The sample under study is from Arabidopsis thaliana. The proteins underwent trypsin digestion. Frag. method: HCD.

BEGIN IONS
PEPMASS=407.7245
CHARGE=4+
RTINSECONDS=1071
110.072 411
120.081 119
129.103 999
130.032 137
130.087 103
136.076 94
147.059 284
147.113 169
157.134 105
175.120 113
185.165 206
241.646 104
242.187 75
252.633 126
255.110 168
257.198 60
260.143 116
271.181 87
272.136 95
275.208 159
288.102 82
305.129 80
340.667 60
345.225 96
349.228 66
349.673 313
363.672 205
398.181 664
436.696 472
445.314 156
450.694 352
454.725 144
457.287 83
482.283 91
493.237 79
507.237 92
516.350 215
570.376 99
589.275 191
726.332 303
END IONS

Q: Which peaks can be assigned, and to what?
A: y1 at 147.113, y2 at 275.208, y4 at 445.314, y5 at 516.350, b2 at 272.136, b5 at 589.275, b6 at 726.332, b6^2 at 363.672, b7^2 at 450.694, b8^2 at 507.237, y1-H2O at 129.103, y1-NH3 at 130.087, y2-H2O at 257.198, b2-NH3 at 255.110, imm. H at 110.072, imm. Y at 136.076

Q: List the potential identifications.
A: DRPYGHC[+71.0371]LVAGLKK
Certainty: 0.90

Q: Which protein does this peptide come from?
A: Large ribosomal subunit protein eL27x (RPL27C, P51419), residues 35 to 48 (not unique: other genes encoding it, 1).

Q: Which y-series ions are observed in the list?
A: y1, y2, y4 and y5.

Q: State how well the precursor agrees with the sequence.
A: The theoretical value, m/z 407.7239, yields a relative error of +1.5 ppm.

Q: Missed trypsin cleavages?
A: Yes; the enzyme missed 1, after K13.